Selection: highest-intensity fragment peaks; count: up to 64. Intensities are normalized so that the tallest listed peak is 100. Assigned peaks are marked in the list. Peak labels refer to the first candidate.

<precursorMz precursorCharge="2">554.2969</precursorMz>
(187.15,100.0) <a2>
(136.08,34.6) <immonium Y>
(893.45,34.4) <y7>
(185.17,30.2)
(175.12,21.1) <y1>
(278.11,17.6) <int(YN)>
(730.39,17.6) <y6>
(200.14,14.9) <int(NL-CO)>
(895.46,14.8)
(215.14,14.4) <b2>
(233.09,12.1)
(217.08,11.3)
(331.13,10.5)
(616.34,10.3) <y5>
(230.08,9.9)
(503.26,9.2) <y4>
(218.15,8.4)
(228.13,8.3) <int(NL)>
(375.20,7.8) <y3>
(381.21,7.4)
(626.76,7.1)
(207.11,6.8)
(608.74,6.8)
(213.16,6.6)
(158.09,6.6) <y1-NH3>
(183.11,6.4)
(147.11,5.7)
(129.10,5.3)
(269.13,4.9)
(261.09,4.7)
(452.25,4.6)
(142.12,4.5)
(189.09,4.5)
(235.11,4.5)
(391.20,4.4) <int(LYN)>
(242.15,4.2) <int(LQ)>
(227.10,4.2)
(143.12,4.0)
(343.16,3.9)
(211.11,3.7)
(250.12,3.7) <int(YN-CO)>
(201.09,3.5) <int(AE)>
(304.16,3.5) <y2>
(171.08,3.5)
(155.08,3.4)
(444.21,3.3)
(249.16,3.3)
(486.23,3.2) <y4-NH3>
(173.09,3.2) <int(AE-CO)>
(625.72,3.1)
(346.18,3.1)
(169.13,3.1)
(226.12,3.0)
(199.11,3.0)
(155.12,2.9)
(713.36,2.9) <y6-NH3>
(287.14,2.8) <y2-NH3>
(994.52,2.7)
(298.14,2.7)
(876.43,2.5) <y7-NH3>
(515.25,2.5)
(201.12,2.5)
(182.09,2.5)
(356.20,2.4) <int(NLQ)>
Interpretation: TLYNLQAER, probability 99%
Mods: none | Molecular formula: C48H78N14O16 | Explained intensity: 58% | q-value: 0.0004 | Precursor neutral mass: 1106.579 Da | Order not fixed by the main ion series: T1-L2

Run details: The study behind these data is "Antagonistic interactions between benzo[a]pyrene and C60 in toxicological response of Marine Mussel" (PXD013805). organism=Mytilus galloprovincialis. Marine mussels were exposed for 3 days to benzo[a]pyrene, fullerene (nC60) or mixtures of benzo[a]pyrene with 1 mg/L nC60, against a DMSO vehicle control, to study the interaction of the two contaminants. Label-free shotgun proteomics of digestive gland tissue (3 pooled mussels per replicate) was used alongside DNA damage biomarkers and chemical uptake measurements. Sample details: material: digestive gland. The digest was prepared with trypsin. The instrument was LTQ Orbitrap Velos.